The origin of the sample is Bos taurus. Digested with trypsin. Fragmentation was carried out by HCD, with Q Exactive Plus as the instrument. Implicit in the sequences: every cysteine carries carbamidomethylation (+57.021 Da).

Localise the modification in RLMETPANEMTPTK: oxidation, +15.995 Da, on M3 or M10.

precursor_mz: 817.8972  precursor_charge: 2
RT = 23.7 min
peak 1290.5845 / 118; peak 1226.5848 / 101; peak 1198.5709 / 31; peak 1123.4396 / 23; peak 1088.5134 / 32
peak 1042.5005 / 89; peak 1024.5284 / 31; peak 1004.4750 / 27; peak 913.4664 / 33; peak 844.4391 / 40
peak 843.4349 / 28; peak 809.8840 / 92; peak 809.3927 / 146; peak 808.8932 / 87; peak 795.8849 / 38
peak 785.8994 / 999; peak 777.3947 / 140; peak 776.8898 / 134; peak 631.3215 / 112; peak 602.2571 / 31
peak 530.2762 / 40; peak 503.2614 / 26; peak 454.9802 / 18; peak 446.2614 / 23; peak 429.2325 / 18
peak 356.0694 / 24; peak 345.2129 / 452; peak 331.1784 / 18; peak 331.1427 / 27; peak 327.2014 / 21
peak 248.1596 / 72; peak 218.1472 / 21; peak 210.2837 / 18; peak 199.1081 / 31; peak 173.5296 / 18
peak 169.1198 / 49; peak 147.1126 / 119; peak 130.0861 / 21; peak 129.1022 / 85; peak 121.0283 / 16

The site is M10, and the peptide is written RLMETPANEM[+15.9949]TPTK. b(4) at 530.2762, b(5) at 631.3215 and b(9) at 1042.5005: consistent with M10, not with M3.

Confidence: 99%
Marked peaks: {"y(1)-18": 129.1022, "y(1)-17": 130.0861, "y(1)": 147.1126, "int. TP": 199.1081, "y(2)": 248.1596, "y(3)-18": 327.2014, "y(3)": 345.2129, "y(4)-17": 429.2325, "y(4)": 446.2614, "b(4)": 530.2762, "b(5)": 631.3215, "prec-64^2": 785.8994, "prec-18^2": 808.8932, "prec-17^2": 809.3927, "b(8)": 913.4664, "y(9)": 1004.4750, "b(9)": 1042.5005, "b(11)-64": 1226.5848, "b(11)": 1290.5845}